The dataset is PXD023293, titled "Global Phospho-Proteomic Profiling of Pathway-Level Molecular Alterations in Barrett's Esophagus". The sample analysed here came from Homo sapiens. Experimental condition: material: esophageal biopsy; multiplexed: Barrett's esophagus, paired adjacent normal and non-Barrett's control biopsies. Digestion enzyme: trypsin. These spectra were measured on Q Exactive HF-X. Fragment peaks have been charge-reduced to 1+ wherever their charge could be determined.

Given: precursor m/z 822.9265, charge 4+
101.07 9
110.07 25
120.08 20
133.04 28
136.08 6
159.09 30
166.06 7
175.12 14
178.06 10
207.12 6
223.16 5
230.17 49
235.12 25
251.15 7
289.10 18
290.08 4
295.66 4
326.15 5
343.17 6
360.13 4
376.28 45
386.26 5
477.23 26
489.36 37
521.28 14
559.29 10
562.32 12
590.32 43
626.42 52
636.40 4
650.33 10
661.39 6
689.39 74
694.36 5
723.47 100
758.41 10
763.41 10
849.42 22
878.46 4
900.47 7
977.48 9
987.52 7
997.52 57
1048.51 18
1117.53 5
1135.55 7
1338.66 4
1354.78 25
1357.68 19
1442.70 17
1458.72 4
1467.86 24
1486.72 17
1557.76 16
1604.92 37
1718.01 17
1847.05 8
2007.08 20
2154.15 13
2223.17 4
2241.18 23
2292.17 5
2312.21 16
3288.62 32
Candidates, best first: {"(tmt)-SC(cam)LVC(cam)QASFC(cam)ELHLK(tmt)PHLEGAAFR": 0.99}
Calculated monoisotopic mass: 3287.6772 Da | Precursor error: -0.1 ppm | Intensity explained: 61% | Bonds covered: 19 of 23 | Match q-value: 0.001 | Source protein: Tripartite motif-containing protein 29 (TRIM29, Q14134) | Protein positions: 186-209 | Species: Homo sapiens | Neutral mass: 3287.677 Da | Stretches of unproven order: S1-C2, G20-F23
Identified fragments: 101.07 is Q immonium, 110.07 is H immonium, 120.08 is F immonium, 133.04 is C(cam) immonium, 175.12 is y1, 207.12 is PH-CO internal, 223.16 is LH-CO internal, 230.17 is intact tag, 235.12 is PH internal, 251.15 is LH internal, 289.10 is C(cam)Q internal, 290.08 is C(cam)E internal, 360.13 is C(cam)QA internal, 477.23 is b2, 521.28 is y5, 562.32 is a3, 590.32 is b3, 650.33 is y6, 661.39 is a4, 689.39 is b4, 763.41 is y7, 849.42 is b5, 900.47 is y8, 977.48 is b6, 997.52 is y9, 1048.51 is b7, 1117.53 is b8-H2O, 1135.55 is b8, 1354.78 is y10, 1467.86 is y11, 1604.92 is y12, 1718.01 is y13, 1847.05 is y14, 2007.08 is y15, 2154.15 is y16, 2223.17 is y17-H2O, 2241.18 is y17, 2292.17 is b15, 2312.21 is y18